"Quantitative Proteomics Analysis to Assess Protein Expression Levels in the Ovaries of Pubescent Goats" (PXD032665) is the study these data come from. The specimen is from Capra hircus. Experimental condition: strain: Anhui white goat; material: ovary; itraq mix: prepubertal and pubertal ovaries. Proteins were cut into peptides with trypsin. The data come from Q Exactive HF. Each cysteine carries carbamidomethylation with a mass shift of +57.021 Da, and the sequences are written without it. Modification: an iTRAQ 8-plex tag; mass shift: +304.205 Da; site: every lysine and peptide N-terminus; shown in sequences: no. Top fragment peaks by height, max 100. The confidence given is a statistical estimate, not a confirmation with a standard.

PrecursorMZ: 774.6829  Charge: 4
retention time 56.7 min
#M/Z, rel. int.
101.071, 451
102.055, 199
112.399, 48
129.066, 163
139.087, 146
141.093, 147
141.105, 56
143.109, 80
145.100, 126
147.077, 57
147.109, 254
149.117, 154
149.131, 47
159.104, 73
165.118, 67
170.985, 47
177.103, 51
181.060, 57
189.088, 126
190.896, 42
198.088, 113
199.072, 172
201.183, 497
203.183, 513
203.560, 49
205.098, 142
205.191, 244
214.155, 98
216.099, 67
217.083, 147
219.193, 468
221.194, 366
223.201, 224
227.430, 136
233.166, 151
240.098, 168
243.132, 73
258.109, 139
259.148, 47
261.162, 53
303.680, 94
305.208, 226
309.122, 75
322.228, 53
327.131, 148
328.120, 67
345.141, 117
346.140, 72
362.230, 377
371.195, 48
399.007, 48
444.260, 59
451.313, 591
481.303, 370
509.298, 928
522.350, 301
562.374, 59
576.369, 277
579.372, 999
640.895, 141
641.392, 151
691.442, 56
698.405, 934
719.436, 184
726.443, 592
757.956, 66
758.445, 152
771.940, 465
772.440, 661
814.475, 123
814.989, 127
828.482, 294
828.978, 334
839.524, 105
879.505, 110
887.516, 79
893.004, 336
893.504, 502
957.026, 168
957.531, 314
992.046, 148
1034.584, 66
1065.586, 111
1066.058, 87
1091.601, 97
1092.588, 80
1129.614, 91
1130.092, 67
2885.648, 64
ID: GFPIKEDFLEQSEQLFGAK (prob. 0.99)
PTMs: only the fixed ones
Calculated monoisotopic mass: 3094.7107 Da
Error: -2.7 ppm
Share of listed intensity explained: 63%
Bonds covered: 15 of 18
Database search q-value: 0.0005
Measured neutral mass: 3094.702 Da
Order taken from the database: P3-I4, S12-Q14
Identified fragments: 101.071 imm Q, 102.055 imm E, 129.066 internal GA, 199.072 internal SE-H2O, 217.083 internal SE, 240.098 internal EQ-H2O, 243.132 internal LE, 258.109 internal EQ, 305.208 tag ion, 327.131 internal EQS-H2O, 345.141 internal EQS, 362.230 b1+, 451.313 y1+, 481.303 a2+, 509.298 b2+, 522.350 y2+, 576.369 b5++, 579.372 y3+, 640.895 b6++, 641.392 b6++ isotope, 691.442 a4+, 698.405 b7++, 719.436 b4+, 726.443 y4+, 771.940 b8++, 772.440 b8++ isotope, 828.482 b9++, 828.978 b9++ isotope, 839.524 y5+, 893.004 b10++, 893.504 b10++ isotope, 957.026 b11++, 957.531 b11++ isotope, 992.046 b12-NH3++